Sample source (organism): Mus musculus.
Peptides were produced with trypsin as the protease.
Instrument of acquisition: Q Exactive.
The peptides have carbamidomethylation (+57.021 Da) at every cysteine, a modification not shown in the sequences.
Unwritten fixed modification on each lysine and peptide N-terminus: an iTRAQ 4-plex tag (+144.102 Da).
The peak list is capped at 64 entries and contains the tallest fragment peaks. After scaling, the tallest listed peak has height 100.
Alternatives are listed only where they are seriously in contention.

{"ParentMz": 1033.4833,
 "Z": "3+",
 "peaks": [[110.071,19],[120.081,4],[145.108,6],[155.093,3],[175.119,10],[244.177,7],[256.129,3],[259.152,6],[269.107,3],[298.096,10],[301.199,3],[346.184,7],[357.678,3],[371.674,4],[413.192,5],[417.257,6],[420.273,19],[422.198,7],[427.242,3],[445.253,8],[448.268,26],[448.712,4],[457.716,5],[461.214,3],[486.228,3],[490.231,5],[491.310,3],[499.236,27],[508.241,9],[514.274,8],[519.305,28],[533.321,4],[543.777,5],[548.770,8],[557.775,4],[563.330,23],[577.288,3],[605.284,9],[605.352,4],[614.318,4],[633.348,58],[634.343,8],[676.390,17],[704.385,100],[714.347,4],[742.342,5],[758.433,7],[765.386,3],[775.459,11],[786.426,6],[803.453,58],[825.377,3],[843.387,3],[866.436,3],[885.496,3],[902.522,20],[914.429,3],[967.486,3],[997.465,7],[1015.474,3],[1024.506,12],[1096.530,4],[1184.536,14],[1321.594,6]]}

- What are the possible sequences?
    NSVCHTATVIANSFMHCGTTSDQFLR, almost certain

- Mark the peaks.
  {"Imm-H": 110.071, "Imm-F": 120.081, "whole tag": 145.108, "y1": 175.119, "b1": 259.152, "b2": 346.184, "b5++": 371.674, "b6-H2O++": 413.192, "a3": 417.257, "b6++": 422.198, "b3-H2O": 427.242, "b3": 445.253, "b7-H2O++": 448.712, "b7++": 457.716, "b8-H2O++": 499.236, "b8++": 508.241, "b9-H2O++": 548.770, "b9++": 557.775, "y4": 563.330, "a4": 577.288, "b4": 605.284, "b10++": 614.318, "a5": 714.347, "b5": 742.342, "y6": 765.386, "b6-H2O": 825.377, "b6": 843.387, "y7": 866.436, "b7": 914.429, "y8": 967.486, "b8-H2O": 997.465, "b8": 1015.474, "y9": 1024.506, "b9-H2O": 1096.530, "y10": 1184.536, "y11": 1321.594}

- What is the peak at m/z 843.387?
  The identity of the m/z 843.387 peak is b6: the first 6 residues (NSVCHT), charge 1+.

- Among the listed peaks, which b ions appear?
  b1, b2, b3, b4, b5, b6, b7, b8, b9 and b10.

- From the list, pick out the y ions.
  y1, y4, y6, y7, y8, y9, y10 and y11.

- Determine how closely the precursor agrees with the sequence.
  Referenced to the computed m/z of 1033.4836, the error is -0.3 ppm.